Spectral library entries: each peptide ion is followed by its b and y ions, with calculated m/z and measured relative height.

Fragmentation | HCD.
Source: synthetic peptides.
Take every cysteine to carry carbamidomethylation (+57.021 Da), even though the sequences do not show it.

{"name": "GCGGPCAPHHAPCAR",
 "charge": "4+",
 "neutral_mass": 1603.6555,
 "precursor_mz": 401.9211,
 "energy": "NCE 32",
 "peaks": [[503.239,100.0,"y4"],[574.277,68.0,"y5"],[711.336,68.0,"y6"],[425.194,50.0,"y11^3+"],[588.761,46.0,"y10^2+"],[473.227,45.0,"y8^2+"],[424.701,39.0,"y7^2+"],[356.171,38.0,"y6^2+"],[218.059,17.0,"b2"],[508.746,17.0,"y9^2+"],[637.287,16.0,"y11^2+"],[252.123,13.0,"y4^2+"],[945.447,11.0,"y8"],[406.187,10.0,"y3"],[175.119,9.0,"y1"],[848.394,9.0,"y7"],[275.081,7.0,"b3"],[332.102,6.0,"b4"],[315.821,5.0,"y8^3+"],[444.201,5.0,"y12^3+"],[246.156,4.0,"y2"],[694.309,3.0,"y13^2+"],[287.642,2.0,"y5^2+"],[1016.484,1.0,"y9"]]}

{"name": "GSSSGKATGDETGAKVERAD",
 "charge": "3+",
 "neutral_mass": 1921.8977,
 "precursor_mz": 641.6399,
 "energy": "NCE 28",
 "peaks": [[710.339,100.0,"y14^2+"],[473.751,83.0,"y9^2+"],[538.273,51.0,"y10^2+"],[589.294,47.0,"y5"],[674.821,42.0,"y13^2+"],[802.897,41.0,"y16^2+"],[624.297,33.0,"y12^2+"],[846.413,27.0,"y17^2+"],[423.227,25.0,"y8^2+"],[717.389,24.0,"y6"],[977.417,24.0,"b11"],[848.374,22.0,"b10"],[774.387,20.0,"y15^2+"],[845.448,20.0,"y8"],[359.198,17.0,"y6^2+"],[490.226,15.0,"y4"],[575.278,13.0,"b7"],[889.929,13.0,"y18^2+"],[1206.523,12.0,"b14"],[145.061,9.0,"b2"],[394.717,9.0,"y7^2+"],[504.241,9.0,"b6"],[788.426,9.0,"y7"],[361.183,6.0,"y3"],[667.813,6.0,"b15^2+"],[676.326,6.0,"b8"],[319.125,5.0,"b4"],[539.736,5.0,"b12^2+"],[568.247,5.0,"b13^2+"],[946.495,5.0,"y9"],[376.146,4.0,"b5"],[489.212,4.0,"b11^2+"],[781.868,4.0,"b17^2+"],[1078.465,4.0,"b12"],[1135.486,4.0,"b13"],[595.786,3.0,"y11^2+"],[134.045,2.0,"y1"],[424.691,2.0,"b10^2+"],[1075.538,2.0,"y10"]]}

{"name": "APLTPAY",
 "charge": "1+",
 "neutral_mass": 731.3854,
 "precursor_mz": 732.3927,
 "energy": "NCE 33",
 "peaks": [[350.171,100.0,"y3"],[169.097,69.0,"b2"],[383.229,57.0,"b4"],[282.181,26.0,"b3"],[451.219,23.0,"y4"],[253.118,16.0,"y2"],[182.081,5.0,"y1"],[661.356,3.0,"y6"]]}

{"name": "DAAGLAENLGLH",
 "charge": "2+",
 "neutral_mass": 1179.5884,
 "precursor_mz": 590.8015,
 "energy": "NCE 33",
 "peaks": [[187.071,100.0,"b2"],[315.130,75.0,"b4"],[753.389,65.0,"y7"],[156.077,55.0,"y1"],[326.182,45.0,"y3"],[258.108,34.0,"b3"],[682.352,25.0,"y6"],[923.495,25.0,"y9"],[553.309,22.0,"y5"],[269.161,16.0,"y2"],[428.214,16.0,"b5"],[439.266,15.0,"y4"],[866.473,10.0,"y8"],[994.532,7.0,"y10"],[433.740,4.0,"y8^2+"],[377.198,2.0,"y7^2+"],[497.769,2.0,"y10^2+"],[499.251,2.0,"b6"]]}

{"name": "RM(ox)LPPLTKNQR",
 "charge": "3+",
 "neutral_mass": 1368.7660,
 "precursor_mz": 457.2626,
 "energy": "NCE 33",
 "peaks": [[417.220,100.0,"y3"],[646.363,58.0,"y5"],[545.315,27.0,"y4"],[257.644,18.0,"b4^2+"],[759.447,17.0,"y6"],[856.500,16.0,"y7"],[175.119,12.0,"y1"],[304.144,10.0,"b2"],[724.417,8.0,"b6"],[477.284,7.0,"b8^2+"],[323.685,5.0,"y5^2+"],[306.170,4.0,"b5^2+"],[209.118,3.0,"b3^2+"],[273.161,3.0,"y4^2+"],[303.178,3.0,"y2"],[514.281,3.0,"b4"],[428.754,2.0,"y7^2+"],[825.465,2.0,"b7"],[953.560,1.0,"b8"]]}

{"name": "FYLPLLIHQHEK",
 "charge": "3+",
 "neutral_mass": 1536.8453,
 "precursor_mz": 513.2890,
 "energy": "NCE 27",
 "peaks": [[557.822,100.0,"y9^2+"],[614.364,76.0,"y10^2+"],[311.139,34.0,"b2"],[695.896,14.0,"y11^2+"],[678.332,11.0,"y5"],[791.416,7.0,"y6"],[904.500,6.0,"y7"],[509.296,5.0,"y8^2+"],[452.754,4.0,"y7^2+"],[413.214,3.0,"y3"],[541.273,3.0,"y4"],[1017.584,3.0,"y8"],[1114.637,3.0,"y9"],[147.113,2.0,"y1"],[276.155,2.0,"y2"],[424.223,2.0,"b3"],[339.670,1.0,"y5^2+"],[396.212,1.0,"y6^2+"]]}